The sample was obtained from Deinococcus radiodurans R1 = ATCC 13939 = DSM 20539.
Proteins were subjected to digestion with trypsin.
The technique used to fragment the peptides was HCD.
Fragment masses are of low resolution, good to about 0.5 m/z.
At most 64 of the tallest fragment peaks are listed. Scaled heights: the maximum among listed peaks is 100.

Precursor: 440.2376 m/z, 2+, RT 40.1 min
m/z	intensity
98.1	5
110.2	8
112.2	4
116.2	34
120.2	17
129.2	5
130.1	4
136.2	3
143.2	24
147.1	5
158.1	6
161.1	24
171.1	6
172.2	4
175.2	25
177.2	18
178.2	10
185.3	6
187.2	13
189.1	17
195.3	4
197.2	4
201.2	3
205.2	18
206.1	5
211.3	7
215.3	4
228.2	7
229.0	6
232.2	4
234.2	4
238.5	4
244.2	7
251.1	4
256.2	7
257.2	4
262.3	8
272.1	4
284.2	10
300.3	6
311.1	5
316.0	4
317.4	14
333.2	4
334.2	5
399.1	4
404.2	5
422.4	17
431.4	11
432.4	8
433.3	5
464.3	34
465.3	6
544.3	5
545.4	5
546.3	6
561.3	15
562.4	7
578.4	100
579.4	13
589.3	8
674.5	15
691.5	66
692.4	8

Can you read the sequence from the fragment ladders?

Converting the precursor at m/z 440.2376 (2+) to neutral mass gives 878.461 Da.

Here is the y series, read from the C-terminus and starting from water plus a proton (19.018):
y1 175.2: +156.2 = R
y3 317.4: +142.2 = a mass that would fit A + A
y4 464.3: +146.9 = F
y5 578.4: +114.1 = N
y6 691.5: +113.1 = L/I
The whole peptide (MH+) lies 188.0 above the last y ion, matching a gap, perhaps G + M, or S + T

These singly charged ions give only part of the sequence: [188.0 Da]LNF[142.2 Da]R. Read L as L or I.

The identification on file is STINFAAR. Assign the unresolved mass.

ST accounts for the 188.0 gap (calc. 188.080).
AA accounts for the 142.2 gap (calc. 142.074).
Peptide mass: 878.461 Da (calculated).

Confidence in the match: secure
Explained peaks: 175.2: y1; 317.4: y3; 464.3: y4; 578.4: y5; 691.5: y6; 189.1: b2; 158.1: y1-NH3; 228.2: y2-H2O; 561.3: y5-NH3; 171.1: b2-H2O; 284.2: b3-H2O; 545.4: b5-H2O; 546.3: b5-NH3; 161.1: a2; 431.4: prec-H2O 2+; 120.2: immonium F; 465.3: y4 iso1; 562.4: y5-NH3 iso1; 579.4: y5 iso1; 692.4: y6 iso1